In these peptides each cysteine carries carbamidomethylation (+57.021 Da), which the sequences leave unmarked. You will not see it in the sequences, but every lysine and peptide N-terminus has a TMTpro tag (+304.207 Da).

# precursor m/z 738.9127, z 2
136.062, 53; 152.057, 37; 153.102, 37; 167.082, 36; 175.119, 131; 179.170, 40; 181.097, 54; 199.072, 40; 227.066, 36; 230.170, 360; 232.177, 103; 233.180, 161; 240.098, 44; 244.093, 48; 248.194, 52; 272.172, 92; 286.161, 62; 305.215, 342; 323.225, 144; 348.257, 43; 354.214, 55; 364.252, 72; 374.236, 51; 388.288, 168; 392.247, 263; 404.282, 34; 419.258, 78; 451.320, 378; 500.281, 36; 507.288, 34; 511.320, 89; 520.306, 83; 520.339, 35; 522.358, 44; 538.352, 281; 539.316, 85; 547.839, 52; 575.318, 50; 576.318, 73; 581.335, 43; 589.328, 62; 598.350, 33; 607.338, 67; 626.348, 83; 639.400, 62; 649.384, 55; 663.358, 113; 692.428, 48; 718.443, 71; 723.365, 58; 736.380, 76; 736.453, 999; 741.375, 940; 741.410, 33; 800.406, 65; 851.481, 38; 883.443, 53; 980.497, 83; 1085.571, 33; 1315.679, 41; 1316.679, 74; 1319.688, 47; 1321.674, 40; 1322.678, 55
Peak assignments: 305.215 is tag ion, 364.252 is a1, 392.247 is b1, 451.320 is y1, 511.320 is a2, 520.339 is y2-H2O, 538.352 is y2, 539.316 is b2, 598.350 is a3, 626.348 is b3, 639.400 is y3, 718.443 is y4-H2O, 723.365 is b4-H2O, 736.453 is y4, 741.375 is b4, 851.481 is y5, 1085.571 is y7
Proposed peptide: SFSDPTSK
Certainty: secure, 99%
Monoisotopic mass: 1475.8117 Da; Mass error: -0.6 ppm; Share of listed intensity explained: 54%; Cleavages seen: 7 of 7; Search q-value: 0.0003

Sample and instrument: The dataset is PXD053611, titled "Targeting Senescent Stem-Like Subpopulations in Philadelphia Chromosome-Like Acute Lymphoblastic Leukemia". The sample comes from Mus musculus. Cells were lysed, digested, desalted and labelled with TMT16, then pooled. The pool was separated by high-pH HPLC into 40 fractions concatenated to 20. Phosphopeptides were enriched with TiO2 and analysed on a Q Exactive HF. Recorded for this sample: run type: fraction series; material: leukemia cells from xenograft; health: CRLF2-rearranged Ph-like B-cell acute lymphoblastic leukemia; treatment: ruxolitinib in vivo; extract: TiO2 phosphopeptide enrichment; mixed channels: ruxolitinib 0, 3, 7, 28, 56 days in two xenograft models; fraction: 20. The peptides come from proteins digested with trypsin. Acquired on Q Exactive HF with HCD.